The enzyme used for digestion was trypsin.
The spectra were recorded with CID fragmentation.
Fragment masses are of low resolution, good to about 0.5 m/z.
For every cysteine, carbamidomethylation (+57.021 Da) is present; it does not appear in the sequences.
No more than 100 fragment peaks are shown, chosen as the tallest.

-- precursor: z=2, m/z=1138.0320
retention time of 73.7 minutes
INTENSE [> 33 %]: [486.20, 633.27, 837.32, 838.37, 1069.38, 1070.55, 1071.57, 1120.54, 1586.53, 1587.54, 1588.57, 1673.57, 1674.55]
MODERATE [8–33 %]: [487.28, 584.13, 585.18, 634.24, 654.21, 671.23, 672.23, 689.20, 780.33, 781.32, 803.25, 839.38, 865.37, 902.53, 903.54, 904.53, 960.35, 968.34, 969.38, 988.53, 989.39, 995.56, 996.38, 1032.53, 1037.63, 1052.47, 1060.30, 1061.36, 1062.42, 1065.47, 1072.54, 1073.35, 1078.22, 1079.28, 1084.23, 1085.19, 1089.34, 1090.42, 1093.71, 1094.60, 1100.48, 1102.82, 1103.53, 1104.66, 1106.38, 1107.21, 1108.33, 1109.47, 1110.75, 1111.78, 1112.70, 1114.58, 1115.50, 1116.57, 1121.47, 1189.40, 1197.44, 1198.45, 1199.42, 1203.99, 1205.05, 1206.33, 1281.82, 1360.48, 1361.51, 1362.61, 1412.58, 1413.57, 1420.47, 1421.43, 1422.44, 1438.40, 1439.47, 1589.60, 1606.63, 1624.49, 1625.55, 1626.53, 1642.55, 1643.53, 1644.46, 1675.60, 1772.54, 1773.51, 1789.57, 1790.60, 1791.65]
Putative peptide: ATIANMSPEYGATMGFFPVDR
Confidence: 99%
Elemental formula: C101H151N25O31S2 | Bond coverage: 11 of 20 | Residues the ladder does not order: A1-I3, A4-M6, P8-E9, G11-A12, P18-R21
Ions assigned: {"486.20": "y4+", "487.28": "y4+ 13C", "584.13": "b6-H2O+", "633.27": "y5+", "634.24": "y5+ 13C", "671.23": "b7-H2O+", "672.23": "b7-NH3+", "689.20": "b7+", "780.33": "y6+", "837.32": "y7+", "838.37": "y7+ 13C", "968.34": "y8+", "969.38": "y8+ 13C", "995.56": "y18++", "1060.30": "b10-H2O+", "1061.36": "b10-NH3+", "1069.38": "y9+", "1189.40": "b12-NH3+", "1197.44": "y11+", "1198.45": "y11+ 13C", "1206.33": "b12+", "1360.48": "y12+", "1420.47": "b14-H2O+", "1586.53": "y14+", "1625.55": "b16-NH3+", "1626.53": "b16-NH3+ 13C", "1642.55": "b16+", "1643.53": "b16+ 13C", "1673.57": "y15+"}